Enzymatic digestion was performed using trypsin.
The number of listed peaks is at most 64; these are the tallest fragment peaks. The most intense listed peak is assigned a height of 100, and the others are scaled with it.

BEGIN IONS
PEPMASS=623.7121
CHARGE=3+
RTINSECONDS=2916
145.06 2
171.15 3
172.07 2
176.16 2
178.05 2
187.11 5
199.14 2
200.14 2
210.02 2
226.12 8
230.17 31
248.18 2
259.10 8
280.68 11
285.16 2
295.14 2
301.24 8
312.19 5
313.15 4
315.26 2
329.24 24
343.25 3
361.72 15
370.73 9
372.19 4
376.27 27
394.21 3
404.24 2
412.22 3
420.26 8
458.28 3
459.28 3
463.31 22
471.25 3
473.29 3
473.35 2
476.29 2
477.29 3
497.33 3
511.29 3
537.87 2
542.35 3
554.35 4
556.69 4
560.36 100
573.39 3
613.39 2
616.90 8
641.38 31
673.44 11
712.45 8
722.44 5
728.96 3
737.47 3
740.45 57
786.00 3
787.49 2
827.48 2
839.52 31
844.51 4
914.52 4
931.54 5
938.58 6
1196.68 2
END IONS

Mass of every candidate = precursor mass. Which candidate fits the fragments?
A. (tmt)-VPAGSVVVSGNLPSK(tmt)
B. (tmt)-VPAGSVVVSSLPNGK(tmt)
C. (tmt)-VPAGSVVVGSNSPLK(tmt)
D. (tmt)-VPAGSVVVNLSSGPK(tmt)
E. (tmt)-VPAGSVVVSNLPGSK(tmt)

Option A.

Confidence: confident
Peak annotations: 145.06 -> internal GS, 171.15 -> internal VV-CO, 172.07 -> internal GN, 187.11 -> internal SV, 199.14 -> internal VV, 226.12 -> internal PAG, 230.17 -> whole tag, 259.10 -> internal SGN, 280.68 -> y3(2+), 285.16 -> internal GNL, 301.24 -> a1, 313.15 -> internal PAGS, 329.24 -> b1, 372.19 -> internal SGNL, 376.27 -> y1, 412.22 -> internal NLPS, 463.31 -> y2, 497.33 -> b3, 511.29 -> internal PAGSVV, 542.35 -> y3-H2O, 554.35 -> b4, 560.36 -> y3, 613.39 -> a5, 641.38 -> b5, 673.44 -> y4, 712.45 -> a6, 722.44 -> b6-H2O, 740.45 -> b6, 787.49 -> y5, 827.48 -> y6-NH3, 839.52 -> b7, 844.51 -> y6, 914.52 -> y7-NH3, 931.54 -> y7, 938.58 -> b8, 1196.68 -> b11